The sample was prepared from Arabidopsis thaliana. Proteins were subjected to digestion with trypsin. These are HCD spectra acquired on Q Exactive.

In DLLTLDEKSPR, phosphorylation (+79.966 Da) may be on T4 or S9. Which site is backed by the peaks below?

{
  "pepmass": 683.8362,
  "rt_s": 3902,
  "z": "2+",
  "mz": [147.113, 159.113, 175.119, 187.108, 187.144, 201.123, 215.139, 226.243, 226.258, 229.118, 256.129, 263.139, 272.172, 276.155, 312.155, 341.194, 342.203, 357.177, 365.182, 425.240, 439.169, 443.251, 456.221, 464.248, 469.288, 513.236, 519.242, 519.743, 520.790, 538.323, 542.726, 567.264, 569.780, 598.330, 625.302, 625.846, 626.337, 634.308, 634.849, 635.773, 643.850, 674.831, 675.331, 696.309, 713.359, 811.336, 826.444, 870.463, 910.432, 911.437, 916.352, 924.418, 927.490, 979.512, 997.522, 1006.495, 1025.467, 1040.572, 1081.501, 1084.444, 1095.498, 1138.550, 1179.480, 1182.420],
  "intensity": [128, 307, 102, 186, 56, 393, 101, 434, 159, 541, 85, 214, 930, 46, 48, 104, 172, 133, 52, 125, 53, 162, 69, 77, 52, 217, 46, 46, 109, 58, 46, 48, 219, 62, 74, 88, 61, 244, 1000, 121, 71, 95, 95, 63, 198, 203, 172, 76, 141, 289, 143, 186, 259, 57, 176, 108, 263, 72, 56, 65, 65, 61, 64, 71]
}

Evidence: b_4 at 443.251, y_6 at 811.336 and y_7 at 924.418. Fits S9. Does not fit T4. S9 is the modified position, so the peptide reads DLLTLDEKS[Phospho]PR.

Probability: 99%
Identified fragments: 175.119 (y_1) | 187.144 (int LT-CO) | 201.123 (a_2) | 215.139 (int LT) | 229.118 (b_2) | 272.172 (y_2) | 341.194 (y_3-H3PO4) | 342.203 (b_3) | 425.240 (b_4-H2O) | 439.169 (y_3) | 443.251 (b_4) | 464.248 (y_8-H3PO4 2+) | 469.288 (y_4-H3PO4) | 513.236 (y_8 2+) | 520.790 (y_9-H3PO4 2+) | 538.323 (b_5-H2O) | 567.264 (y_4) | 569.780 (y_9 2+) | 598.330 (y_5-H3PO4) | 634.849 (p-H3PO4 2+) | 674.831 (p-H2O 2+) | 675.331 (p-H2O 2+ isotope) | 696.309 (y_5) | 713.359 (y_6-H3PO4) | 811.336 (y_6) | 826.444 (y_7-H3PO4) | 924.418 (y_7) | 927.490 (y_8-H3PO4) | 997.522 (b_9-H3PO4) | 1025.467 (y_8) | 1040.572 (y_9-H3PO4) | 1095.498 (b_9) | 1138.550 (y_9)